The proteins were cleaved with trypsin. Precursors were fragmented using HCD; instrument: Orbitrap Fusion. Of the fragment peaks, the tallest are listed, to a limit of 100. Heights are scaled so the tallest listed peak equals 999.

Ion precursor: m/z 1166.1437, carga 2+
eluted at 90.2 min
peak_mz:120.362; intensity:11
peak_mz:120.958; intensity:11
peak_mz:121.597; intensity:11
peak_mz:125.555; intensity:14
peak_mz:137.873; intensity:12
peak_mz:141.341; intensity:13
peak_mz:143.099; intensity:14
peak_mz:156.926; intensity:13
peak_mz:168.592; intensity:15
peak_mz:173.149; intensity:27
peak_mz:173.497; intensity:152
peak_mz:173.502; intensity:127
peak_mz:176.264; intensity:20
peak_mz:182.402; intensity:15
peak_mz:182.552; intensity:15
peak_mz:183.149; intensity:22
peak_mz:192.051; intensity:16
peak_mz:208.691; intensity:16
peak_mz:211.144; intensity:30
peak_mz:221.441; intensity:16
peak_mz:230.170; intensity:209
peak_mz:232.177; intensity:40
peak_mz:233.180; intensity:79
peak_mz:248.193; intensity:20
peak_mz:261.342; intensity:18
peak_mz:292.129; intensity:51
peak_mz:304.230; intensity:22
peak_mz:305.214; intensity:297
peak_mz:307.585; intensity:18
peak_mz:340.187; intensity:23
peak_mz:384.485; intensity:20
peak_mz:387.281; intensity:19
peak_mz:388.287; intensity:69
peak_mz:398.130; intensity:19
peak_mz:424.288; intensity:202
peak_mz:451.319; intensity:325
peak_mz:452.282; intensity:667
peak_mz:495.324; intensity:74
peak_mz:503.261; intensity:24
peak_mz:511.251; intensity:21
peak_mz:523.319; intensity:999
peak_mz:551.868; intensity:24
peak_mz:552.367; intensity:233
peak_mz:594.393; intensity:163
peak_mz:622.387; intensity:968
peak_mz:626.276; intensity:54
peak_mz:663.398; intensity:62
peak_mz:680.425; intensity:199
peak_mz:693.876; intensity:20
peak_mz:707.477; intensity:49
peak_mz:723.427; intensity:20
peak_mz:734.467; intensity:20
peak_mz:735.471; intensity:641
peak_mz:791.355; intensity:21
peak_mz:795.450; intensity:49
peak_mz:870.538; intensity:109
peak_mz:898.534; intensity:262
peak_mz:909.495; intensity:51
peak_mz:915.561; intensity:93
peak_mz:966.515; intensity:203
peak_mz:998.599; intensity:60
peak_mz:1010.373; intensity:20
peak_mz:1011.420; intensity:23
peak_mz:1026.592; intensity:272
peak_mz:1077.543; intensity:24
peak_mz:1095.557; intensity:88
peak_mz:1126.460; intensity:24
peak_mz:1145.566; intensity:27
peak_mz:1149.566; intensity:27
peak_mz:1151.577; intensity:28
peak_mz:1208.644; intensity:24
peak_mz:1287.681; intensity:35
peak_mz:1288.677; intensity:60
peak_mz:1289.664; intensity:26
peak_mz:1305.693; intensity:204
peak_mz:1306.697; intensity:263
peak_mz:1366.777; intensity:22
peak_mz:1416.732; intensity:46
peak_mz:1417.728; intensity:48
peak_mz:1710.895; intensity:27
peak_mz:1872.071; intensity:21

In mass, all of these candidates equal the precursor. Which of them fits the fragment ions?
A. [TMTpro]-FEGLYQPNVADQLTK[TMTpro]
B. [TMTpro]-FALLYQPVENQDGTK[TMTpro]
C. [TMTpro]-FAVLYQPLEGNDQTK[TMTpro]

C: [TMTpro]-FAVLYQPLEGNDQTK[TMTpro].

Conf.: 0.99
Fragment ions: 183.149 internal-PL-CO | 211.144 internal-PL | 292.129 internal-YQ | 305.214 tag ion | 340.187 internal-PLE | 424.288 a1+ | 451.319 y1+ | 452.282 b1+ | 495.324 a2+ | 511.251 internal-PLEGN | 523.319 b2+ | 552.367 y2+ | 594.393 a3+ | 622.387 b3+ | 626.276 internal-PLEGND | 663.398 y3-NH3+ | 680.425 y3+ | 707.477 a4+ | 735.471 b4+ | 795.450 y4+ | 870.538 a5+ | 898.534 b5+ | 909.495 y5+ | 966.515 y6+ | 998.599 a6+ | 1026.592 b6+ | 1077.543 y7-H2O+ | 1095.557 y7+ | 1208.644 y8+ | 1287.681 y9-H2O+ | 1288.677 y9-NH3+ | 1305.693 y9+ | 1306.697 y9+ isotope | 1416.732 y10-NH3+ | 1417.728 y10-NH3+ isotope